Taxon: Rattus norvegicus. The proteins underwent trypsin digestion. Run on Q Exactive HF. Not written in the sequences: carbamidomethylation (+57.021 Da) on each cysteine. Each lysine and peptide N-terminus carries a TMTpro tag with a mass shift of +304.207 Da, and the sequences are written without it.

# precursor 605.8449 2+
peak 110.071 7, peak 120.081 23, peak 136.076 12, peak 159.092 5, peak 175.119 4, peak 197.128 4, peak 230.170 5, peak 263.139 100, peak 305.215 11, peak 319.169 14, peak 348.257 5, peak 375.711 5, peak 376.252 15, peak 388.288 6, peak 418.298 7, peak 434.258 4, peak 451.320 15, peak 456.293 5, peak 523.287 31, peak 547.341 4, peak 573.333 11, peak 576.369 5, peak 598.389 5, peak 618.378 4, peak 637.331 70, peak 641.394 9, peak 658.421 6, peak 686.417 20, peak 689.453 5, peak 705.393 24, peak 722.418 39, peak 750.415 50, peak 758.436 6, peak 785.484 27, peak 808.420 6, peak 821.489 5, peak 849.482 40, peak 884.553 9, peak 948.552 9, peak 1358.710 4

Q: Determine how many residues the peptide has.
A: Residue count: 8.

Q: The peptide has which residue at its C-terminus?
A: Phenylalanine (F)

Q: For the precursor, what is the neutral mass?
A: Subtract 1.00728 from the m/z and multiply the result by 2: 1209.675 Da.

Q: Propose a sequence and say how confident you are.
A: AM(ox)NIVVPF
Conf.: confident

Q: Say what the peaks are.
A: {"263.139": "y2", "637.331": "b3", "750.415": "b4", "849.482": "b5", "722.418": "a4", "523.287": "b2", "785.484": "b5-CH4SO", "120.081": "Imm-F", "686.417": "b4-CH4SO", "376.252": "b1", "573.333": "b3-CH4SO", "305.215": "intact tag", "884.553": "b6-CH4SO", "948.552": "b6", "348.257": "a1", "821.489": "a5", "197.128": "int(VP)"}

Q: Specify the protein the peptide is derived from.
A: Iron-sulfur clusters transporter ABCB7, mitochondrial (Abcb7, Q704E8), residues 152 to 159.

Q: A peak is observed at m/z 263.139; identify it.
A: mz=263.139; ion=y2; description=the last 2 residues (PF), charge 1+

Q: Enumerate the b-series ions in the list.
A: b1, b2, b3, b4, b5 and b6.